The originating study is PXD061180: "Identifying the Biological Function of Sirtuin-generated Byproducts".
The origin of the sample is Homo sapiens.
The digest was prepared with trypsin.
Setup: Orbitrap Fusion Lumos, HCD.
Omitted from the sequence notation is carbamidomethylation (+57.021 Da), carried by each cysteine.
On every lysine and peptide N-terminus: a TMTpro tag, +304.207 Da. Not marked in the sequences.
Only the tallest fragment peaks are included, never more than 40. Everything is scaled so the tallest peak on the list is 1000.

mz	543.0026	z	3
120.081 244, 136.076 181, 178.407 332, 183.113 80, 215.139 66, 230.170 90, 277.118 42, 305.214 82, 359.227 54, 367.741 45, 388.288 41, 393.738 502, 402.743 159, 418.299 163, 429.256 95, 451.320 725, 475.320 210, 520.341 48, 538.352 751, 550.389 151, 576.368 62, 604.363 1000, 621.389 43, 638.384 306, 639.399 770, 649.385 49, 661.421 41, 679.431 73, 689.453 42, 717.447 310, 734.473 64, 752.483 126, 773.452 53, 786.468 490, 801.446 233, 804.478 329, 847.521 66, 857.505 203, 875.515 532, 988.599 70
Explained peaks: 451.320 (y1), 538.352 (y2), 639.399 (y3), 752.483 (y4), 418.299 (b1), 475.320 (b2), 604.363 (b3), 717.447 (b4), 804.478 (b5), 875.515 (b6), 988.599 (b7), 520.341 (y2-H2O), 621.389 (y3-H2O), 734.473 (y4-H2O), 367.741 (y4-H2O²⁺), 786.468 (b5-H2O), 857.505 (b6-H2O), 576.368 (a3), 689.453 (a4), 847.521 (a6), 215.139 (internal-LT), 305.214 (cleaved tag)
ID: LGEISALTSK
Match probability: 0.99
Next best: n/a
Elemental formula: C60[13C]14H129N13[15N]4O22
Mass error: +0.6 ppm
Bonds covered: 9 of 9
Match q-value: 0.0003
Source protein: Vinculin (VCL, P18206)
Residues: 435-444
Measured neutral mass: 1625.986 Da
Termini: one end was not made by the enzyme
Stretches of unproven order: none